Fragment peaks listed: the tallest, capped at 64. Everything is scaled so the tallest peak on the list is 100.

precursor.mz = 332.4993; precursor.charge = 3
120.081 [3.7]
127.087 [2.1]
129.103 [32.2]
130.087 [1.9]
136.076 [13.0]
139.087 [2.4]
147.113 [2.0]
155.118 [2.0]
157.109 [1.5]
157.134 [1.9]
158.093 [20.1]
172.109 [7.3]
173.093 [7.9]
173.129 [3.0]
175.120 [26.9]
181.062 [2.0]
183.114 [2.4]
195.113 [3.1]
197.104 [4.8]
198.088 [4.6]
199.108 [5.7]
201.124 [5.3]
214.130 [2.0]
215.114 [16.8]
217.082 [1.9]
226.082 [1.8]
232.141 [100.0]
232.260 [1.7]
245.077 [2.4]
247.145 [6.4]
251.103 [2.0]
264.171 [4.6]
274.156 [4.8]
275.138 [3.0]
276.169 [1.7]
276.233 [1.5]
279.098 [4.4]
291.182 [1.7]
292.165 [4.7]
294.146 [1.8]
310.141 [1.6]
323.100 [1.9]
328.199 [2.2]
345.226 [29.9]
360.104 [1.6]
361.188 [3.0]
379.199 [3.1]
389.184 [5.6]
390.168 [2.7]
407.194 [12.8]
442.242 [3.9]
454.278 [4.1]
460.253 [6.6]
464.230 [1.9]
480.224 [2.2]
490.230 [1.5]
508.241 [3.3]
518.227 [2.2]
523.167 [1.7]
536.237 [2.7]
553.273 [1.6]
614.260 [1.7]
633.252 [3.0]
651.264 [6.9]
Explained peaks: y1 at 175.120 | y2 at 232.141 | y3 at 345.226 | y4 at 460.253 | y5^3 at 197.104 | b2 at 292.165 | b3 at 407.194 | b4 at 536.237 | b5 at 651.264 | y1-H2O at 157.109 | y1-NH3 at 158.093 | y2-H2O at 214.130 | y2-NH3 at 215.114 | y3-NH3 at 328.199 | y4-H2O at 442.242 | b2-H2O at 274.156 | b2-NH3 at 275.138 | b3-H2O at 389.184 | b3-NH3 at 390.168 | b4-H2O at 518.227 | b5-H2O at 633.252 | a2 at 264.171 | a3 at 379.199 | a4 at 508.241 | int(DE-CO) at 217.082 | int(DE) at 245.077 | int(YD-CO) at 251.103 | int(YD) at 279.098 | int(DED) at 360.104 | int(YDED) at 523.167 | immonium Y at 136.076
Top hit: KYDEDLGR
Confidence: 99%
Modified residues: none | Backbone bonds with an ion: 6 of 7 | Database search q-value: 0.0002 | From protein: Spermatogenesis-associated serine-rich protein 2 (SPATS2, Q86XZ4) | Protein positions: 343-350 | Taxon: Homo sapiens | Observed mass: 994.476 Da | Order taken from the database: K1-Y2

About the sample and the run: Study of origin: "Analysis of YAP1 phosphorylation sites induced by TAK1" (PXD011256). This one is from Homo sapiens. The sample: strain: HEK293T; material: cells; genotype: Flag-YAP with HA-TAK1 overexpression; extract: anti-Flag immunoprecipitate (YAP). For digestion, trypsin was used. Instrument used: LTQ Orbitrap Elite. Fragmentation used: HCD.